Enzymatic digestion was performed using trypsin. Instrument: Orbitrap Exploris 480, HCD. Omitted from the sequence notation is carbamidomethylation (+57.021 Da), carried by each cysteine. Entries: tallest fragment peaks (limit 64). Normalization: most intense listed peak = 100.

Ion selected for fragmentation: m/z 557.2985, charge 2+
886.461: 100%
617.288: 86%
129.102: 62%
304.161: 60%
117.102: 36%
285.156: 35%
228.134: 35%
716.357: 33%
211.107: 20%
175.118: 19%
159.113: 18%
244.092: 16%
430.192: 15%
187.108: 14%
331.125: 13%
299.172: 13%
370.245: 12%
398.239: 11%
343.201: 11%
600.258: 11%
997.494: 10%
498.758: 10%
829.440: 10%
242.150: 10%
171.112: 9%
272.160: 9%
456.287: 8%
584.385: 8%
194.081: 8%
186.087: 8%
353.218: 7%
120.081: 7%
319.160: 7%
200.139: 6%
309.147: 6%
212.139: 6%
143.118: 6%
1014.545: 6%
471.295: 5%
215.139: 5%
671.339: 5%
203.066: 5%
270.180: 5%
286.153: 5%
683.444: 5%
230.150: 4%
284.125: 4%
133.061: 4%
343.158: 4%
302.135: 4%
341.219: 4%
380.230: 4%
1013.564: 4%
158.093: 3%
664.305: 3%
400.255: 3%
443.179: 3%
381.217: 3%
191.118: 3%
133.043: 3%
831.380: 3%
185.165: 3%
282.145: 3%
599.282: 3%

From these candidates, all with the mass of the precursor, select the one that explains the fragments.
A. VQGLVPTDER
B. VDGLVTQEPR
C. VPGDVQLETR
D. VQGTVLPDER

Best fit: A

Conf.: very high
Annotation: y1 +R 175.118; y2 +E 304.161; y5 +PTD 617.288; y5²⁺ 309.147; y6 +V 716.357; y7 +L 829.440; y8 +G 886.461; b2 +VQ 228.134; b3 +G 285.156; b4 +L 398.239; y1-NH3 158.093; y2-H2O 286.153; y5-H2O 599.282; y5-NH3 600.258; y9-NH3 997.494; y9-H2O²⁺ 498.758; b2-NH3 211.107; b4-H2O 380.230; b4-NH3 381.217; a2 200.139; a4 370.245; int(GL-CO) 143.118; int(GL) 171.112; int(QG) 186.087; int(GLV) 270.180; int(QGL) 299.172; int(PTDE) 443.179